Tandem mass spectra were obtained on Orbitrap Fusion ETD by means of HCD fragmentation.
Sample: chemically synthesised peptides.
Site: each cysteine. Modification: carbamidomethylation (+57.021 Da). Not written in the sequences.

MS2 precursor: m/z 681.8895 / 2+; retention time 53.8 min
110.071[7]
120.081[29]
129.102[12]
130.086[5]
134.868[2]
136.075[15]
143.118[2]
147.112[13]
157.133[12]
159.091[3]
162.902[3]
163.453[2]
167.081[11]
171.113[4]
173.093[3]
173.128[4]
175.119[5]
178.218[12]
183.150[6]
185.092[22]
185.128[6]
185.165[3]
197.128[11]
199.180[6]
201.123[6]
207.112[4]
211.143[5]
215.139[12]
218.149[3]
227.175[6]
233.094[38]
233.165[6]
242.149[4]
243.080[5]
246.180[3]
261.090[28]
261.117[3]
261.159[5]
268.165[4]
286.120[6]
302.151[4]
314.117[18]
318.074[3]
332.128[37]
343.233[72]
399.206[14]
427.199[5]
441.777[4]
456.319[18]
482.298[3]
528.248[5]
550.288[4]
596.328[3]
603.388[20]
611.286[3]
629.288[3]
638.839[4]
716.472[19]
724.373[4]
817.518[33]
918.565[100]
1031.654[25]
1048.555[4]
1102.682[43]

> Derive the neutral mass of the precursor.
Subtract 1.00728 from the m/z and multiply the result by 2: 1361.764 Da.

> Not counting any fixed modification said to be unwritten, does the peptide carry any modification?
No, there is none to report.

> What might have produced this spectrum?
EMAITTLFLPVK
Confidence in the match: 99%

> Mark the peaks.
m/z 147.112: y(1)+ +K
m/z 246.180: y(2)+ +V
m/z 343.233: y(3)+ +P
m/z 456.319: y(4)+ +L
m/z 603.388: y(5)+ +F
m/z 716.472: y(6)+ +L
m/z 817.518: y(7)+ +T
m/z 918.565: y(8)+ +T
m/z 1031.654: y(9)+ +I
m/z 1102.682: y(10)+ +A
m/z 261.090: b(2)+ +EM
m/z 332.128: b(3)+ +A
m/z 129.102: y(1)-H2O+
m/z 130.086: y(1)-NH3+
m/z 243.080: b(2)-H2O+
m/z 314.117: b(3)-H2O+
m/z 427.199: b(4)-H2O+
m/z 528.248: b(5)-H2O+
m/z 629.288: b(6)-H2O+
m/z 233.094: a(2)+
m/z 157.133: AI-CO internal
m/z 183.150: LP-CO internal
m/z 185.128: AI internal
m/z 197.128: PV internal
m/z 211.143: LP internal
m/z 215.139: IT internal
m/z 233.165: LF-CO internal
m/z 261.159: LF internal
m/z 120.081: immonium F

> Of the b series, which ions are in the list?
b2 and b3.